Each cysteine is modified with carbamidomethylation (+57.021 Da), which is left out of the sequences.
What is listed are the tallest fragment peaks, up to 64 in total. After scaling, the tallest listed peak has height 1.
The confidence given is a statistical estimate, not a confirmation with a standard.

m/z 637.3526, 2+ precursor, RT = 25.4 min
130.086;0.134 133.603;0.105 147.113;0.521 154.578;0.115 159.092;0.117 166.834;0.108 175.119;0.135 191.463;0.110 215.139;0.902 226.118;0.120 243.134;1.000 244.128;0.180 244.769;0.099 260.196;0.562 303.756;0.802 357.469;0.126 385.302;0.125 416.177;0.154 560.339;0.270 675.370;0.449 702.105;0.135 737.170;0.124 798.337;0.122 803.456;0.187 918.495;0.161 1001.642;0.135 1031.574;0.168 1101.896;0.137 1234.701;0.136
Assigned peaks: {"y1": 147.113, "y2": 260.196, "y5": 560.339, "y6": 675.370, "y7": 803.456, "y8": 918.495, "y9": 1031.574, "b2": 243.134, "y1-17": 130.086, "a2": 215.139, "DK internal": 244.128, "DKN[+0.9840]G internal": 416.177}
Candidates:
#1 IELDKN[+0.9840]GKDLK - 99%
Error: -1.5 ppm; Explained intensity: 63%; Cleavages seen: 7 of 10; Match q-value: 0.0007; Taxon: Equus caballus; Observed mass: 1272.691 Da; Stretches of unproven order: I1-E2, G7-D9

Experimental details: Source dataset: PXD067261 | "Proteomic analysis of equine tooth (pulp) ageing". The sample was prepared from Equus caballus. Label-free proteomics of horse cheek tooth dental pulp to characterise protein changes with ageing and dental disease. Teeth came from mature adult, old healthy and diseased (apical infection) horses, with old healthy teeth as age-matched controls for disease. Experimental condition: material: dental pulp of cheek tooth; extract: guanidine hydrochloride extract. Peptides were generated by digestion with trypsin. The instrument was Q Exactive HF.